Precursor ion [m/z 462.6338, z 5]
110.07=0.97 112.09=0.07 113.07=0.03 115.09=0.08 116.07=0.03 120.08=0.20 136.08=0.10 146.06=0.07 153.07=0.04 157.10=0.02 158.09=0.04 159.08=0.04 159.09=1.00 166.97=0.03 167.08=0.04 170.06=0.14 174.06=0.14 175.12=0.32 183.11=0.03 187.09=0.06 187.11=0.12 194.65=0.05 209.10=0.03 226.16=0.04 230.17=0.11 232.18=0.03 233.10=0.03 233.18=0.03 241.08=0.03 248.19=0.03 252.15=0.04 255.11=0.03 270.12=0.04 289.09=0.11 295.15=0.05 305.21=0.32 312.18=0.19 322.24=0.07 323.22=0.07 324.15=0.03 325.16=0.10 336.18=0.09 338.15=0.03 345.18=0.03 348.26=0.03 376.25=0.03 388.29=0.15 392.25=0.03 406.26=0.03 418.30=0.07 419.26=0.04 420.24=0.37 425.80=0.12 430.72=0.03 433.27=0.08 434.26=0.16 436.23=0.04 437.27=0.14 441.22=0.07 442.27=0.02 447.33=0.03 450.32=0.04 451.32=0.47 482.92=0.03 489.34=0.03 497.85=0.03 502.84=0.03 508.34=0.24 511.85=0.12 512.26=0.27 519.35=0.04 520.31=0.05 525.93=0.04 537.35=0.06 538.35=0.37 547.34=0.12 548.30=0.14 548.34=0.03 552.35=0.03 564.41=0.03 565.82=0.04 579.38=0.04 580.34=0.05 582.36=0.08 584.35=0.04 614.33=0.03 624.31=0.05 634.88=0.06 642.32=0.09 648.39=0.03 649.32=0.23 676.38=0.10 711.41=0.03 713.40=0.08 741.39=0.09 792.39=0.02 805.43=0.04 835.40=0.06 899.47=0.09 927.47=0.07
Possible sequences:
* [+304.2071]-DQWEDRIQVWHAEHR 99%
Elemental formula: C96[13C]7H150N30[15N]2O29; Error: -4.1 ppm; Explained intensity: 44%; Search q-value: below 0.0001; Protein's organism: Homo sapiens; Neutral mass: 2308.133 Da; Order not fixed by the main ion series: D5-V9
Labelled peaks:
  110.07 imm H
  112.09 imm R-NH3
  158.09 y1-NH3
  159.09 imm W
  175.12 y1
  295.15 y2-NH3
  305.21 cleaved tag
  312.18 y2
  325.16 y5++
  338.15 internal-HAE
  392.25 a1
  420.24 b1
  441.22 y3
  482.92 y11+++
  512.26 y4
  520.31 a2
  525.93 y12+++
  548.30 b2
  649.32 y5
  835.40 y6

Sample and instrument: The sample material stems from Homo sapiens. Conditions of this sample: strain: LNCaP; material: nuclear lysate. The proteins had been digested by trypsin. Fragmentation by HCD; spectra measured on Orbitrap Exploris 480.